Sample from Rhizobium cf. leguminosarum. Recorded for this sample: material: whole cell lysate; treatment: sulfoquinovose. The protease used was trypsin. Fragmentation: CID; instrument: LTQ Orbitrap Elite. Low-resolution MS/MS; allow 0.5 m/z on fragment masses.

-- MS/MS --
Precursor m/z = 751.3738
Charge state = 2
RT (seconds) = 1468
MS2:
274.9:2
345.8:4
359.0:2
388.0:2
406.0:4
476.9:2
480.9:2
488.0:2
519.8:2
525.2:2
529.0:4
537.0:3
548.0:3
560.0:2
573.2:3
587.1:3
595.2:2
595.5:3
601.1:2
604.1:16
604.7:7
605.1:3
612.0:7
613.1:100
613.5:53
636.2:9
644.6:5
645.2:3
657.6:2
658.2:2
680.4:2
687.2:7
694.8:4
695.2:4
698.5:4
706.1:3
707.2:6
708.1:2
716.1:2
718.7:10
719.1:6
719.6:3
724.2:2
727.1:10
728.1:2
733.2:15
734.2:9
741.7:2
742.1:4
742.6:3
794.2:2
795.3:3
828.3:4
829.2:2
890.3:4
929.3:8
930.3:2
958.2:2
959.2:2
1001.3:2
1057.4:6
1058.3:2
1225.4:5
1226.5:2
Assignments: 388.0 [y(4)], 525.2 [y(5)], 612.0 [y(6)], 727.1 [y(7)], 828.3 [y(8)], 929.3 [y(9)], 1057.4 [y(11)], 1225.4 [y(13)], 613.1 [y(13)^2], 694.8 [y(14)^2], 573.2 [b(6)], 890.3 [b(9)], 604.1 [y(13)-H2O^2], 959.2 [b(10)-H2O], 728.1 [y(7) isotope], 829.2 [y(8) isotope], 930.3 [y(9) isotope], 1058.3 [y(11) isotope], 1226.5 [y(13) isotope]
Interpretation: LYPAGATTN(deam)SHGGVR
Estimated probability: 98%
Elemental formula: C64H100N20O22 | Calculated monoisotopic mass: 1500.7321 Da | Intensity explained: 46% | Stretches of unproven order: P3-A4, G5-A6, G12-R15